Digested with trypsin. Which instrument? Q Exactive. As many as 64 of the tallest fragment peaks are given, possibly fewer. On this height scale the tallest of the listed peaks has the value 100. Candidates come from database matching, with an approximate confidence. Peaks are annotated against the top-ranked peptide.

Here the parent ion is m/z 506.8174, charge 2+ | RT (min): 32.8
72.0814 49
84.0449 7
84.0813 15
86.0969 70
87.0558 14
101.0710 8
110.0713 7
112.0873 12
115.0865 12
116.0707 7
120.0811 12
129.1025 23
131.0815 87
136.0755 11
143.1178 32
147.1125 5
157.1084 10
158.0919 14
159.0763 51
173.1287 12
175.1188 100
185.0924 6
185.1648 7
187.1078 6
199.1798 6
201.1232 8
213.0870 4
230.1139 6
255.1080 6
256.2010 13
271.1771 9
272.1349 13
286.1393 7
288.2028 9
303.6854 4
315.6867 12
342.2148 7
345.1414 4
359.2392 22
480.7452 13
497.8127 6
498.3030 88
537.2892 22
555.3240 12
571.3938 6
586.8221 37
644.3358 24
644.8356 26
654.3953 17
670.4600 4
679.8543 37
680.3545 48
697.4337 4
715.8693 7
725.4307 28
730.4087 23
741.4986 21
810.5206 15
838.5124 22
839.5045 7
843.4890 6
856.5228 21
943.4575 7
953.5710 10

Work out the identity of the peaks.
175.1188 [y1], 498.3030 [prec-NH3++], 86.0969 [imm. L/I], 72.0814 [imm. V], 725.4307 [b7], 359.2392 [y3], 838.5124 [b8], 856.5228 [y8], 741.4986 [y7], 654.3953 [b6], 810.5206 [a8], 158.0919 [y1-NH3], 272.1349 [b2], 112.0873 [imm. R-NH3], 555.3240 [b5], 157.1084 [y1-H2O], 271.1771 [y2-NH3], 288.2028 [y2], 342.2148 [y3-NH3], 286.1393 [int(DAV)], 839.5045 [y8-NH3], 255.1080 [b2-NH3], 497.8127 [prec-H2O++], 571.3938 [y5], 670.4600 [y6], 697.4337 [a7]

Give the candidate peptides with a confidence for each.
RDAVLVALR
How sure: near certain